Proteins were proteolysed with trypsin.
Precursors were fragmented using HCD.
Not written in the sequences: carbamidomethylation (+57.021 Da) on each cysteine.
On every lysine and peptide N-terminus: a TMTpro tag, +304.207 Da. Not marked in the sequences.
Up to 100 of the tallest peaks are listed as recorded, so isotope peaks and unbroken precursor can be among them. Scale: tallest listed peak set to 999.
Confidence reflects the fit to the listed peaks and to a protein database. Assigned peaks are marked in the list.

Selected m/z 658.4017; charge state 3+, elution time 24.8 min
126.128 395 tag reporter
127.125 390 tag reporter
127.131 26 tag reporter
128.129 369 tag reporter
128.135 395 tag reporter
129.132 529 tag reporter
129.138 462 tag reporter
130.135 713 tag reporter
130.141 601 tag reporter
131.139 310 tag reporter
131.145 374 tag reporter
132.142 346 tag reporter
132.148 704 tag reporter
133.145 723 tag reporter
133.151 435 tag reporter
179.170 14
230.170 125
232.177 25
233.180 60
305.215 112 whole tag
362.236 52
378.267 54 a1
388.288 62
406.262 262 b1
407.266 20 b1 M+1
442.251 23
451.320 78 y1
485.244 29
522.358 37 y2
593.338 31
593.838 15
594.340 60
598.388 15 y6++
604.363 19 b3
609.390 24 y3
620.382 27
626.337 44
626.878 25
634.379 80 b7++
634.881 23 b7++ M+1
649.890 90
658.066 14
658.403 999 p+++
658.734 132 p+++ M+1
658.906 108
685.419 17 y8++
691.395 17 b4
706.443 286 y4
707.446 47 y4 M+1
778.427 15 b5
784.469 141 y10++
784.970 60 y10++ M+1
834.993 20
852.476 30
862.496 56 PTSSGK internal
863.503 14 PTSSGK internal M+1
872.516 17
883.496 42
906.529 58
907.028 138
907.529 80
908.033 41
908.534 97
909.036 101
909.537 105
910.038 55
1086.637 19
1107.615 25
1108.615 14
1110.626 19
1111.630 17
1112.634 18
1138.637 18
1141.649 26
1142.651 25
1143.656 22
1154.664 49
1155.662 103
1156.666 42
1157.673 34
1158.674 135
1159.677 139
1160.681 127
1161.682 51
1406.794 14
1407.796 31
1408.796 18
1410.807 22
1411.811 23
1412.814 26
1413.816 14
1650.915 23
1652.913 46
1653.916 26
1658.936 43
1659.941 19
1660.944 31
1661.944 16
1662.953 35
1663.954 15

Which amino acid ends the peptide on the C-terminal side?
It is lysine (K).

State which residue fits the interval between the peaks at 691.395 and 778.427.
The residue matching the gap of 87.032 is serine (S), residue mass 87.032.

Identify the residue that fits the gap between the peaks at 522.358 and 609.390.
The interval measures 87.032 and matches serine (S), residue mass 87.032.

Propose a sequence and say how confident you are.
TPTSSGKPSAK
Est. probability: 99%
Close rivals: -

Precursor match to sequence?
Theory gives m/z 658.3998; the error is then +2.9 ppm.

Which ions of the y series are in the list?
y1, y2, y3, y4, y6, y8 and y10.